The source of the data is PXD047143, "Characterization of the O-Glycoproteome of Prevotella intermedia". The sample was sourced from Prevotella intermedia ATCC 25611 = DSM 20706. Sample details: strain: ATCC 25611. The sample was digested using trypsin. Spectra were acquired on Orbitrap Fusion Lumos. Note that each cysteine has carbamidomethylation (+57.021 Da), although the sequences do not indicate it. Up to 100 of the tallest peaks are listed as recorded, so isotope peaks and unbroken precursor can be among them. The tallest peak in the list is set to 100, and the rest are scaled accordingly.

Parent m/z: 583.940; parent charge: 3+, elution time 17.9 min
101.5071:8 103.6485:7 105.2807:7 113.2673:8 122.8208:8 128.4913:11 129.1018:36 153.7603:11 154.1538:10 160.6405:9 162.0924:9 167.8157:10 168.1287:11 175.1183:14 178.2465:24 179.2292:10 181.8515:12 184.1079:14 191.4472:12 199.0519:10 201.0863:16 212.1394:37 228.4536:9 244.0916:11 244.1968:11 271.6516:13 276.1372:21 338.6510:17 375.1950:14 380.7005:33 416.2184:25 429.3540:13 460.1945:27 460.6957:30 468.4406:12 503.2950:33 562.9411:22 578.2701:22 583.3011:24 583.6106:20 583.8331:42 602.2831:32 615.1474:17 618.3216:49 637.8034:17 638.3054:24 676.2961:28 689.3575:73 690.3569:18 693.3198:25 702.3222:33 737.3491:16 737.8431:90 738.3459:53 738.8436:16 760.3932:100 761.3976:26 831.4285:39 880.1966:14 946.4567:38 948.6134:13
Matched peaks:
175.1183: y(1)
375.1950: y(3)
503.2950: y(4)
618.3216: y(5)
689.3575: y(6)
760.3932: y(7)
380.7005: y(7)(2+)
831.4285: y(8)
416.2184: y(8)(2+)
946.4567: y(9)
602.2831: y(11)(2+)
637.8034: y(12)(2+)
702.3222: y(13)(2+)
737.8431: y(14)(2+)
276.1372: b(2)
676.2961: b(6)
338.6510: b(6)(2+)
460.1945: b(8)(2+)
693.3198: y(13)-18(2+)
212.1394: b(2)-64
578.2701: parent-17(3+)
201.0863: internal AE
244.0916: internal QN[Deamidated]
460.6957: b(8)(2+) M+1
638.3054: y(12)(2+) M+1
690.3569: y(6) M+1
738.3459: y(14)(2+) M+1
738.8436: y(14)(2+) M+2
761.3976: y(7) M+1
Top hit: M[Oxidation]KAEAEQN[Deamidated]AAADKAER
Certainty: confident, 98%
Chemical formula: C69H116N22O29S; Intensity explained: 68%; Cleavages seen: 13 of 15; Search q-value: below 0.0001; Protein match: Chaperone protein DnaK (dnaK, A0A2G8I9B2); Taxon: Prevotella intermedia; Neutral mass: 1748.798 Da